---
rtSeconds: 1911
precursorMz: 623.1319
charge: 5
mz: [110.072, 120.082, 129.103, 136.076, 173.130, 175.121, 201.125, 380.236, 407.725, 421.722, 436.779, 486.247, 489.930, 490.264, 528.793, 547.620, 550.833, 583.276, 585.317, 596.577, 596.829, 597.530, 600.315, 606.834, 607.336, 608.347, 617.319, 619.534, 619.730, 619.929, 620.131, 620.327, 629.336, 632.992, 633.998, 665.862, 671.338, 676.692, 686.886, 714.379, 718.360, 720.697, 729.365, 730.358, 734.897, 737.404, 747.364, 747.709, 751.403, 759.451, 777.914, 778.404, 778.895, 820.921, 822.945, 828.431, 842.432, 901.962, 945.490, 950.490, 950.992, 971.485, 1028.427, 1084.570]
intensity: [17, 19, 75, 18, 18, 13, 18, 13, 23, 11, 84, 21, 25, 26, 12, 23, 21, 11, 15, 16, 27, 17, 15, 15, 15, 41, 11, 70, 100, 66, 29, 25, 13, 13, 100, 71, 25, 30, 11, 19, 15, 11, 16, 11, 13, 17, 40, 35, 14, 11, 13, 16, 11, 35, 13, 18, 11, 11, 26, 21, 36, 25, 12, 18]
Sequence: ERAKDELEIKPFTSHDDLDIPAFLRR [99%]
Molecular formula: C138H219N39O43; Precursor error: +2.6 ppm; Explained intensity: 69%; Backbone bonds with an ion: 16 of 25; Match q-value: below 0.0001; Precursor neutral mass: 3110.623 Da; Order taken from the database: E1-D5, L18-D19, P21-R25
Peaks accounted for: 110.072 immonium H, 120.082 immonium F, 175.121 y1, 380.236 y6++, 421.722 b7++, 436.779 y7++, 486.247 b8++, 489.930 y12+++, 490.264 y12+++ iso1, 550.833 y9++, 583.276 b5-NH3, 600.315 b5, 606.834 b10++, 607.336 b10++ iso1, 608.347 y10++, 619.534 precursor-H2O^5, 619.730 precursor-NH3^5, 619.929 precursor-NH3^5 iso1, 620.131 precursor-NH3^5 iso2, 620.327 precursor-NH3^5 iso3, 632.992 b16+++, 633.998 y16+++, 665.862 y11++, 671.338 b17+++, 676.692 y17+++, 714.379 y18+++, 729.365 b6, 747.364 b19+++, 759.451 y6, 777.914 y13++, 822.945 b14++, 828.431 y14++, 842.432 b7, 901.962 y15++, 950.490 y16++, 950.992 y16++ iso1, 971.485 b8, 1084.570 b9

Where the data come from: Derived from Desulfofundulus sp. TPOSR. Recorded for this sample: strain: TPOSR (DSM 110707); genome: GCF_011393055.1; material: cells; treatment: lactate (20 mM) as electron donor; time: mid-exponential phase. Protein digestion was performed with trypsin. Fragment spectra were generated by HCD and measured on Orbitrap Exploris 480.